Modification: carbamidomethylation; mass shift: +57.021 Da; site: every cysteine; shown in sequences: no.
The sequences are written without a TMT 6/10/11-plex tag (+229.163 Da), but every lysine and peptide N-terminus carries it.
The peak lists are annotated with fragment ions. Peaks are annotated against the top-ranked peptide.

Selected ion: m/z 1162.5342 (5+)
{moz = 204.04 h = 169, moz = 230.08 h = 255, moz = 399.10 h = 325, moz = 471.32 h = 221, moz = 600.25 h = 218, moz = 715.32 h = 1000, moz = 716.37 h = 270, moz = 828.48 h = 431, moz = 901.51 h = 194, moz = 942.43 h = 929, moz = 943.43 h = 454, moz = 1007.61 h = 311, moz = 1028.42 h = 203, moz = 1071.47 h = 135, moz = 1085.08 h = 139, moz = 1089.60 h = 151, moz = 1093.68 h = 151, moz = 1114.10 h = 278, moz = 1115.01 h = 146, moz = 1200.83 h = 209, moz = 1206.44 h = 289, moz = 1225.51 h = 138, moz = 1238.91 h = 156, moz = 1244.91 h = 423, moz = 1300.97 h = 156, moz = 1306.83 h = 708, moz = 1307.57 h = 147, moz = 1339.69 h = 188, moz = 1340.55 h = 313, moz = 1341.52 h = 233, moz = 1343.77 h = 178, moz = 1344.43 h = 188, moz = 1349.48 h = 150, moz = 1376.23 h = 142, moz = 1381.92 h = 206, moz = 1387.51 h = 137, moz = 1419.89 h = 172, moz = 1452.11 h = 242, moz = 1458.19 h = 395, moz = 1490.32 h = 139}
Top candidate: unknown

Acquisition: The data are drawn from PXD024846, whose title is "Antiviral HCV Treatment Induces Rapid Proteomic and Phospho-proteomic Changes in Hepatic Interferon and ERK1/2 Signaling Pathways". Origin (species): Homo sapiens. Sample details: material: liver biopsy; clinical group: chronic hepatitis C virus infection; treatment: before and after direct-acting antiviral therapy mixed in TMT plex. Acquisition instrument: Orbitrap Fusion. Fragments were measured at unit resolution, so match them within 0.5 m/z.